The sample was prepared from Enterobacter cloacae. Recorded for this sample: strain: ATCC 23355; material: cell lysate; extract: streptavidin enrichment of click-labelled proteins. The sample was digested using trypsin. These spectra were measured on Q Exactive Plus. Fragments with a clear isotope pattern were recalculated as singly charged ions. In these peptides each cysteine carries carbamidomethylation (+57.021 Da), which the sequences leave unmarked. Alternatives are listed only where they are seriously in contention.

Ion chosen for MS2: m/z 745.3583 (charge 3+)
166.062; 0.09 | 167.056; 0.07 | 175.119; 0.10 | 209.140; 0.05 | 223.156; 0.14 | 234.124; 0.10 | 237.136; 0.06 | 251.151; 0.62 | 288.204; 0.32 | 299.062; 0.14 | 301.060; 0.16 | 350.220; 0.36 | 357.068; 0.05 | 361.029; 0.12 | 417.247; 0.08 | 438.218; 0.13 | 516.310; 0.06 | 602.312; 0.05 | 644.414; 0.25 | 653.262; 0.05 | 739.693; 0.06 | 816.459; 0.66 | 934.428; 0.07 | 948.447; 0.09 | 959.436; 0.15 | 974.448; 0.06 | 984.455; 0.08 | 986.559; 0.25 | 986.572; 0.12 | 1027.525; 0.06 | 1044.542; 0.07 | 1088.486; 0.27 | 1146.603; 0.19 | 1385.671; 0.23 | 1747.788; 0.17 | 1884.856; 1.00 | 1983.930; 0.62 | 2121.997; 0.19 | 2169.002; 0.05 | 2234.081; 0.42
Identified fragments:
y1	175.119
internal HV-CO	209.140
a2	223.156
internal HV	237.136
b2	251.151
y2	288.204
b3	350.220
y3	417.247
y4	516.310
b5	602.312
y5	644.414
b11^2	653.262
prec-NH3^3	739.693
y7	816.459
y16-NH3^2	934.428
b8	959.436
y9	986.559
b9	1088.486
y10	1146.603
y15	1747.788
y16	1884.856
y17	1983.930
prec	2234.081
Candidates, best first:
- LHVHDENNECGIGDKVEIR [99%]
Mods: only the fixed ones
Formula: C92H148N30O33S
Monoisotopic mass: 2233.0546 Da
Intensity explained: 77%
Protein match: Small ribosomal subunit protein uS17 (rpsQ, A0A0A6G074)
Precursor neutral mass: 2233.053 Da